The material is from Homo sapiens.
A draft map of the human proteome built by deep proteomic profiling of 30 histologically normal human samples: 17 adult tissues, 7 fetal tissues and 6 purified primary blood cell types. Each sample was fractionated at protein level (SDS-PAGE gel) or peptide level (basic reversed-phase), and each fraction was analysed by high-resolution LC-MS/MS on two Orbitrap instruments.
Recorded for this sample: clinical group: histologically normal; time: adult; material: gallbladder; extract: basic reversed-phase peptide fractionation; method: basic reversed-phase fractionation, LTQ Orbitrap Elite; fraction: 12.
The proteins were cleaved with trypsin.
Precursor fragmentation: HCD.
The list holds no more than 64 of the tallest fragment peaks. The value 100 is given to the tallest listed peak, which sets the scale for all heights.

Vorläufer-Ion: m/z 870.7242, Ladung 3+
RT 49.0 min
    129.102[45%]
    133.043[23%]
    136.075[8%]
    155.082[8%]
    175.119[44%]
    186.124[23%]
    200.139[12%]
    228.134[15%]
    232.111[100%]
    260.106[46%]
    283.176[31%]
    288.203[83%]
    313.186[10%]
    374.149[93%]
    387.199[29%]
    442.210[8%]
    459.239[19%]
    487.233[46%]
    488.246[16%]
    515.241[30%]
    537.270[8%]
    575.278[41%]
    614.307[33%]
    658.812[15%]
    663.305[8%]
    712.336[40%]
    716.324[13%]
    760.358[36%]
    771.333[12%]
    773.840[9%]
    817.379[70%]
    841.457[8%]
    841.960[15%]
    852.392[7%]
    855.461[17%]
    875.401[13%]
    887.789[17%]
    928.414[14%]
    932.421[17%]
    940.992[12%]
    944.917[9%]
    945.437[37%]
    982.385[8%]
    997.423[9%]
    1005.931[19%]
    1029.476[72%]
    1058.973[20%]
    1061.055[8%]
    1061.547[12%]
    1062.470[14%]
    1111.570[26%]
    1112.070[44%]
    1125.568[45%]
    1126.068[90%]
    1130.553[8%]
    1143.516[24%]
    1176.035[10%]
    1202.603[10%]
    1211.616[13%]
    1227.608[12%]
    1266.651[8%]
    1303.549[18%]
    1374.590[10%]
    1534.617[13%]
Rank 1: C(+57.02)VNLIGKYQC(+57.02)AC(+57.02)NPGYHSTPDR (near certain)
Formula: C109H168N34O35S3 | Bonds covered: 17 of 21 | Species: Homo sapiens | Residues the ladder does not order: G6-Q9, P20-D21
Assignments: 133.043 = a1, 136.075 = Y immonium, 155.082 = PG internal, 175.119 = y1, 186.124 = GK internal, 200.139 = NL-CO internal, 228.134 = NL internal, 232.111 = a2, 260.106 = b2, 374.149 = b3, 387.199 = y3, 459.239 = a4, 487.233 = b4, 488.246 = y4, 515.241 = y9 2+, 575.278 = y5, 712.336 = y6, 817.379 = y21 3+, 875.401 = y7, 932.421 = y8, 997.423 = y17-NH3 2+, 1005.931 = y17 2+, 1029.476 = y9, 1062.470 = y18 2+, 1143.516 = y10, 1176.035 = y20 2+, 1303.549 = y11, 1374.590 = y12, 1534.617 = y13